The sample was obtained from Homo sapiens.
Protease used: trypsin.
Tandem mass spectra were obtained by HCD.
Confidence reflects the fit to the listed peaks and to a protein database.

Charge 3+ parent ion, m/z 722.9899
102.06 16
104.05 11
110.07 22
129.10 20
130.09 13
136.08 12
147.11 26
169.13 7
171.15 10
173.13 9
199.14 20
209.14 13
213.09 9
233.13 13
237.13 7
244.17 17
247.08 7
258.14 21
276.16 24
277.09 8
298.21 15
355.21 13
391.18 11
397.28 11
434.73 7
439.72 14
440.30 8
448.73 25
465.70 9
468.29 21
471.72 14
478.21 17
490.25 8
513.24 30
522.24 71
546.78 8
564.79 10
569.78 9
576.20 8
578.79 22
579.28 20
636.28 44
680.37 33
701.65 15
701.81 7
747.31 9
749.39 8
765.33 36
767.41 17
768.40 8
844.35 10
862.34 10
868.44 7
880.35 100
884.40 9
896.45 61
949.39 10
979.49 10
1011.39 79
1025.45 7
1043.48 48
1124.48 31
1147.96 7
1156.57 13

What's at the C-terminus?
Lysine (K)

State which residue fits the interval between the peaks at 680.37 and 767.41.
Subtraction gives 87.04, which matches the residue mass of serine (S) (87.03).

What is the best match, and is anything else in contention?
TPRIPDSEM[Oxidation]LMDEGTSDEK (very strong, 99%)

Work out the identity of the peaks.
m/z 102.06: imm(E)
m/z 104.05: imm(M)
m/z 129.10: y1-18
m/z 130.09: y1-17
m/z 147.11: y1
m/z 213.09: int(PD)
m/z 247.08: int(MD)
m/z 258.14: y2-18
m/z 276.16: y2
m/z 277.09: int(EM[Oxidation])
m/z 355.21: b3
m/z 391.18: y3
m/z 439.72: b8-18^2+
m/z 440.30: a4
m/z 448.73: b8^2+
m/z 468.29: b4
m/z 478.21: y4
m/z 513.24: b9-18^2+
m/z 522.24: b9^2+
m/z 569.78: b10-18^2+
m/z 576.20: int(PDSEM[Oxidation])
m/z 578.79: b10^2+
m/z 636.28: y6
m/z 680.37: b6
m/z 701.65: parent-64^3+
m/z 747.31: y7-18
m/z 749.39: b7-18
m/z 765.33: y7
m/z 767.41: b7
m/z 862.34: y8-18
m/z 880.35: y8
m/z 896.45: b8
m/z 1011.39: y9
m/z 1043.48: b9
m/z 1124.48: y10
m/z 1156.57: b10

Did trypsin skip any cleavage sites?
The count is 1, after R3.

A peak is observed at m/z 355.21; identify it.
The signal at m/z 355.21 corresponds to b3, namely the first 3 residues (TPR), charge 1+.

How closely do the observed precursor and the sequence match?
The calculated m/z comes out at 722.9892, for an error of +1.0 ppm.

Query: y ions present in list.
y1, y2, y3, y4, y6, y7, y8, y9 and y10.